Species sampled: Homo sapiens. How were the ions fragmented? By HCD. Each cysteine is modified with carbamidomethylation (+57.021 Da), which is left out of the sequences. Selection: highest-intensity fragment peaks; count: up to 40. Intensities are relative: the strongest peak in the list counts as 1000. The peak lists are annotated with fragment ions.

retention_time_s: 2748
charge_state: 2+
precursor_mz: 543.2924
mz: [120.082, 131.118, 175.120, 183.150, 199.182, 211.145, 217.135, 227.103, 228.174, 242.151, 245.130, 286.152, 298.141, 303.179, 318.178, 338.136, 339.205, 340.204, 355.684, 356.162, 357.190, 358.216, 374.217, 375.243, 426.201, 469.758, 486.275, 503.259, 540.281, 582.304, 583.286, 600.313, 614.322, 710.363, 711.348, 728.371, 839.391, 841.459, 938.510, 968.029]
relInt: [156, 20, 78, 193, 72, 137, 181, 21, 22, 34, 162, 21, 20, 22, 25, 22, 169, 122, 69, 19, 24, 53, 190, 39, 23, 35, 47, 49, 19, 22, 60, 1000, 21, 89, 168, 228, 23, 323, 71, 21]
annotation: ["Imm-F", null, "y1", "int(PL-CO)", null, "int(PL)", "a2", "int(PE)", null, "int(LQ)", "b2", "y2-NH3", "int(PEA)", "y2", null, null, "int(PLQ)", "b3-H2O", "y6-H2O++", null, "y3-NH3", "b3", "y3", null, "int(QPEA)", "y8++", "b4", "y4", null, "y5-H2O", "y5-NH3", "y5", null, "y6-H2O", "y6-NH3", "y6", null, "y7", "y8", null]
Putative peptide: FPLQPEAQR
Estimated confidence: 99%
Mass error: +3.4 ppm | Explained intensity: 93% | Bond coverage: 8 of 8 | Organism: Homo sapiens | Neutral mass: 1084.570 Da